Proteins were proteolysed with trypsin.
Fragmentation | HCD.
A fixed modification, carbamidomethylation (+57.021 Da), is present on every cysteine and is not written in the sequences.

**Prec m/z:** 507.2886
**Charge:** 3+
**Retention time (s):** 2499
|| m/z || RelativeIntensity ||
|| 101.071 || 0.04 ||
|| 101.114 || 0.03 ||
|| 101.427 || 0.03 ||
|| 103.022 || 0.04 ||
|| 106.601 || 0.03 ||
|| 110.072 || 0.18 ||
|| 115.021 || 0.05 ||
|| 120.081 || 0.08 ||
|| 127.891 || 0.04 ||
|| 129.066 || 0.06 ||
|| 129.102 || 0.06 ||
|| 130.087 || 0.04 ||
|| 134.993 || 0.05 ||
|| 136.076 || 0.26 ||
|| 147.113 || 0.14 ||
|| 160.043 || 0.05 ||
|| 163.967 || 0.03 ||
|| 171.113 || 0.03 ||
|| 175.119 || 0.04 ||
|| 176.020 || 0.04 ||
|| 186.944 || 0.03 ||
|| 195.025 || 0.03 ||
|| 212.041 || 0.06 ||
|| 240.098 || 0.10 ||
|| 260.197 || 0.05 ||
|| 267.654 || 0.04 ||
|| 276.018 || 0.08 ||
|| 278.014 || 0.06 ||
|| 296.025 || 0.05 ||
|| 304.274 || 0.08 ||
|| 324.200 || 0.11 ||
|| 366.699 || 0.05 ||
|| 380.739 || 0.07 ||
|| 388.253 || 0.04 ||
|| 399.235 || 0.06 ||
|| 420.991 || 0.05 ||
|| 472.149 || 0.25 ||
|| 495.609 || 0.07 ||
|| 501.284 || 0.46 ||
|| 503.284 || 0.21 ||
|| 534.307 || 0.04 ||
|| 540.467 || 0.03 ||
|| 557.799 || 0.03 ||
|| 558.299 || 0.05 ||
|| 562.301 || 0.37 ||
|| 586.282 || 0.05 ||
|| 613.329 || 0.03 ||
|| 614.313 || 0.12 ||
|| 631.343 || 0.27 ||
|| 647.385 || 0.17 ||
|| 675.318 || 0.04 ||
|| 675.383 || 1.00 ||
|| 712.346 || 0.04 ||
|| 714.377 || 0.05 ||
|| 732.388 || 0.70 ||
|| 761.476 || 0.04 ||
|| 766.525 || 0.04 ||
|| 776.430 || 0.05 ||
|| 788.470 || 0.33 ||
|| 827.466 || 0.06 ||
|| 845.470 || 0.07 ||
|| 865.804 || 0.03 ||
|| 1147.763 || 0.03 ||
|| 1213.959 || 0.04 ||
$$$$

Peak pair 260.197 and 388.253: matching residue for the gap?
The two peaks differ by 128.056; this matches glutamine (Q), residue mass 128.059.

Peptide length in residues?
12 residues long.

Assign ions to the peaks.
147.11 y1, 260.20 y2, 388.25 y3, 503.28 y4, 631.34 y5, 732.39 y6, 366.70 y6++, 845.47 y7, 399.24 b3, 562.30 b4, 675.38 b5, 788.47 b6, 129.10 y1-H2O, 130.09 y1-NH3, 613.33 y5-H2O, 614.31 y5-NH3, 714.38 y6-H2O, 827.47 y7-H2O, 557.80 b9-H2O++, 534.31 a4, 647.39 a5, 501.28 p-H2O+++, 101.07 Imm-Q, 136.08 Imm-Y

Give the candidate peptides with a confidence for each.
LREYLLTQDQLK
Confidence in the match: firm, 99%
Also possible: n/a